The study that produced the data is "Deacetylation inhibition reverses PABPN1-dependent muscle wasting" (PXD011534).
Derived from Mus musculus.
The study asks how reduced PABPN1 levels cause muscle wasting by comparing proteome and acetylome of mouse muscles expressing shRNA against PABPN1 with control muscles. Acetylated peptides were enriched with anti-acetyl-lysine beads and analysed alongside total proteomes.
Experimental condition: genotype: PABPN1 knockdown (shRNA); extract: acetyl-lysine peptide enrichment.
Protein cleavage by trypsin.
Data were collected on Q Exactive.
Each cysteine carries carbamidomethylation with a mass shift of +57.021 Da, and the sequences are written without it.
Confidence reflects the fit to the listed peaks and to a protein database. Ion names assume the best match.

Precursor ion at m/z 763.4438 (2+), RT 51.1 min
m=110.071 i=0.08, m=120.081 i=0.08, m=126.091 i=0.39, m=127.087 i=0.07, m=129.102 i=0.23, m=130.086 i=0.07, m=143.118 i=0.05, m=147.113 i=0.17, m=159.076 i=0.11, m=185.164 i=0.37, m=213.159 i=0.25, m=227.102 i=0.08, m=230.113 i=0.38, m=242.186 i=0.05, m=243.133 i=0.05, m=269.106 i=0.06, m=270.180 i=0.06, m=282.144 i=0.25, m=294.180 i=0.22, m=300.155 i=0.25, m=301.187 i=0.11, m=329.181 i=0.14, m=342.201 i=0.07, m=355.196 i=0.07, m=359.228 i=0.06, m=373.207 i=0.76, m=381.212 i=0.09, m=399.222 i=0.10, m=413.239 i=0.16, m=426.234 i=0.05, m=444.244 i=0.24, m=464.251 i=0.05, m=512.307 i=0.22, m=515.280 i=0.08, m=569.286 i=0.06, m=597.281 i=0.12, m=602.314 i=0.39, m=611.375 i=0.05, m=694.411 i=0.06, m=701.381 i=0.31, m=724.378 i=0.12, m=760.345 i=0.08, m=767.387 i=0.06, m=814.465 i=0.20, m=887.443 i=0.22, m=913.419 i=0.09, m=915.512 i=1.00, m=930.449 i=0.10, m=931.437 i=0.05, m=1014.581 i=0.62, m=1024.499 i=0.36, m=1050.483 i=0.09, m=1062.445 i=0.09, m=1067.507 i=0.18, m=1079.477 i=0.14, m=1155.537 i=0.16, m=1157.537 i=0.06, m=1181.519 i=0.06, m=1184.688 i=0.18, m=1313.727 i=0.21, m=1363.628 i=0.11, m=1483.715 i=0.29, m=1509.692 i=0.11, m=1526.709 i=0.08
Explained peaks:
147.113,y1 +K
373.207,y3 +PE
444.244,y4 +A
515.280,y5 +A
602.314,y6 +S
701.381,y7 +V
814.465,y8 +L
915.512,y9 +T
1014.581,y10 +V
1184.688,y11 +K[Acetyl]
1313.727,y12 +E
213.159,b2 +VL
342.201,b3 +E
512.307,b4 +K[Acetyl]
611.375,b5 +V
129.102,y1-H2O
130.086,y1-NH3
355.196,y3-H2O
426.234,y4-H2O
399.222,y8-NH3++
694.411,b6-H2O
185.164,a2
159.076,internal SA
227.102,internal PE
230.113,internal SAA
242.186,internal K[Acetyl]V-CO
243.133,internal LE
270.180,internal K[Acetyl]V
282.144,internal EK[Acetyl]-H2O
300.155,internal EK[Acetyl]
329.181,internal VSAA
413.239,internal LEK[Acetyl]
126.091,imm. K(ac)-NH3
143.118,imm. K(ac)
Top candidate: VLEK[Acetyl]VTLVSAAPEK, probability 0.99
PTMs: acetylation on K4
Calculated monoisotopic mass: 1524.8763 Da
Explained intensity: 69%
Bond coverage: 11 of 13
Source protein: Acyl-coenzyme A thioesterase 13 (Acot13, Q9CQR4)
Residues: 24-37
Organism: Mus musculus
Observed mass: 1524.873 Da
Stretches of unproven order: V1-L2, P12-E13